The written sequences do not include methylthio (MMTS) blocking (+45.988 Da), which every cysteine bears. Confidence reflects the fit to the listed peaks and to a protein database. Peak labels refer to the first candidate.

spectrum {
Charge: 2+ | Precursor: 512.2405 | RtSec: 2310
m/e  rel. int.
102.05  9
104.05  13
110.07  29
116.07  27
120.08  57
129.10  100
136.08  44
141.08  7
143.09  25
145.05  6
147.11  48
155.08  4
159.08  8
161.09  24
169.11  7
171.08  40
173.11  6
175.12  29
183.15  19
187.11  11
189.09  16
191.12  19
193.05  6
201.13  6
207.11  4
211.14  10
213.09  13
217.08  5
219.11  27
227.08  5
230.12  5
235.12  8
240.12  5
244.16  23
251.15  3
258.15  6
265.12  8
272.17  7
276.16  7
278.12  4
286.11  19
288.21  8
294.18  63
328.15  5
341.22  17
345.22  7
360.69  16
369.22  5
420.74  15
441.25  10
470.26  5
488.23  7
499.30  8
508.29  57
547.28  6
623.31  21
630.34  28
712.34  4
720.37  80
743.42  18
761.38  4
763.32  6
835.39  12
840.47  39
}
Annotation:
136.08 → imm(Y)
161.09 → a2
171.08 → b2-H2O
175.12 → y1
189.09 → b2
288.21 → y2
345.22 → y3
360.69 → y6 2+
508.29 → y4
623.31 → y5
720.37 → y6
835.39 → y7
Peptide: STDPDYGIR, probability 0.99
Mods: none
Monoisotopic mass: 1022.4669 Da
Precursor mass error: -0.4 ppm
Share of listed intensity explained: 30%
Backbone bonds with an ion: 7 of 8
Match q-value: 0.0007
Termini: one end was not made by the enzyme
Residues whose order the peaks leave open: S1-T2

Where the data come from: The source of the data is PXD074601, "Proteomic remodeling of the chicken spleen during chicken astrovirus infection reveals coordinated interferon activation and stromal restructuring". The biological source of the sample is Gallus gallus. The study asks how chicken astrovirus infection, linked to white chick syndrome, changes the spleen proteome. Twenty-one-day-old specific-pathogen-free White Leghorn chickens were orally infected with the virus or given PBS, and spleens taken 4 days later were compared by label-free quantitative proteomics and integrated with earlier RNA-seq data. Sample details: strain: specific-pathogen-free White Leghorn; material: spleen; time: 4 days post-infection. Protease: trypsin. Mass spectrometer: Q Exactive.